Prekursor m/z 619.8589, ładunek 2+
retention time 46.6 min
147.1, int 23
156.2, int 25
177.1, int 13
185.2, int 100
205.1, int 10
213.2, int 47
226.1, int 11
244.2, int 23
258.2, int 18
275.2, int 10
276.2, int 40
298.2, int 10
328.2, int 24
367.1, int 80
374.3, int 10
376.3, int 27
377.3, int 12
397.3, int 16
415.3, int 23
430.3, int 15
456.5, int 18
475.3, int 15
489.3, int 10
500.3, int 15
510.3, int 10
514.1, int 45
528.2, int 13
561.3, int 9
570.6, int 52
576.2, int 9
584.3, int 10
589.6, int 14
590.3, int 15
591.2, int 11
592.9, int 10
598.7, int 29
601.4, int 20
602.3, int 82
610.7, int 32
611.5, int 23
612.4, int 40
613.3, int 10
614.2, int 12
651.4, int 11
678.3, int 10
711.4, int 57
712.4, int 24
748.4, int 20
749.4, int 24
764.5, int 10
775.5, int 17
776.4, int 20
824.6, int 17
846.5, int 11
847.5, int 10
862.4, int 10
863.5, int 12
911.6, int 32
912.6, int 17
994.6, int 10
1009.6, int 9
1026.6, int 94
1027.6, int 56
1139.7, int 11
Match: VLDSIVHVTQK (prob. 0.99)
Modifications: none | Chemical formula: C55H95N15O17 | Precursor error: +0.2 ppm | Explained intensity: 58% | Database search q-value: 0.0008 | Residues whose order the peaks leave open: none
Peaks accounted for:
| m/z | ion |
|---|---|
| 147.1 | y1 |
| 185.2 | a2 |
| 213.2 | b2 |
| 258.2 | y2-NH3 |
| 275.2 | y2 |
| 328.2 | b3 |
| 376.3 | y3 |
| 397.3 | b4-H2O |
| 415.3 | b4 |
| 456.5 | y8++ |
| 475.3 | y4 |
| 500.3 | a5 |
| 510.3 | b5-H2O |
| 514.1 | y9++ |
| 528.2 | b5 |
| 570.6 | y10++ |
| 610.7 | prec-H2O++ |
| 612.4 | y5 |
| 613.3 | y5 M+1 |
| 711.4 | y6 |
| 712.4 | y6 M+1 |
| 764.5 | b7 |
| 824.6 | y7 |
| 863.5 | b8 |
| 911.6 | y8 |
| 912.6 | y8 M+1 |
| 1009.6 | y9-NH3 |
| 1026.6 | y9 |
| 1027.6 | y9 M+1 |
| 1139.7 | y10 |

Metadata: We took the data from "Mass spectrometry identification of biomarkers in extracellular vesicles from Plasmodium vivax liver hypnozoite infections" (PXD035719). Recorded for this sample: material: plasma extracellular vesicles. Digestion was done with trypsin. Fragmentation by HCD; spectra measured on Orbitrap Fusion Lumos. The fragment scans are low resolution (about ±0.5 m/z).